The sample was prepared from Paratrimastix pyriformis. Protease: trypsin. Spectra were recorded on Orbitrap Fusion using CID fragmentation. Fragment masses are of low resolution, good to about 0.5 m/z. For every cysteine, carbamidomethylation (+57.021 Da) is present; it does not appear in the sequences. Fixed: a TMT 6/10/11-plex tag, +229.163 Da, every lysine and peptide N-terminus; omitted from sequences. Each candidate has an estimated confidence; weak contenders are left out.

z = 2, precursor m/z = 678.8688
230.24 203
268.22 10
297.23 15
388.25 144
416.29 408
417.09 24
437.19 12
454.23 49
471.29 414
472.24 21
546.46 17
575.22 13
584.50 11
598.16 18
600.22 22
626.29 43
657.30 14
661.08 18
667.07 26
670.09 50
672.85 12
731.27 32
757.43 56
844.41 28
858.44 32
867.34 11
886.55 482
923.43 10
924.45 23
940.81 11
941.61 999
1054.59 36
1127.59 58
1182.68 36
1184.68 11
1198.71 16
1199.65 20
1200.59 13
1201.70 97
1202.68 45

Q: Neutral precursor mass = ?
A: By the relation M = (m/z − 1.00728) × 2, M is 1355.723 Da.

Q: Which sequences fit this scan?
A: WPLMEPAQR
Assignment confidence: 99%

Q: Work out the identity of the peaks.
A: 471.29 (y4), 600.22 (y5), 731.27 (y6), 844.41 (y7), 941.61 (y8), 416.29 (b1), 626.29 (b3), 757.43 (b4), 886.55 (b5), 1054.59 (b7), 1182.68 (b8), 454.23 (y4-NH3), 924.45 (y8-NH3), 388.25 (a1), 858.44 (a5), 670.09 (precursor-H2O(2+)), 417.09 (b1+i), 472.24 (y4+i)

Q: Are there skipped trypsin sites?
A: No.

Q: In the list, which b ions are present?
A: b1, b3, b4, b5, b7 and b8.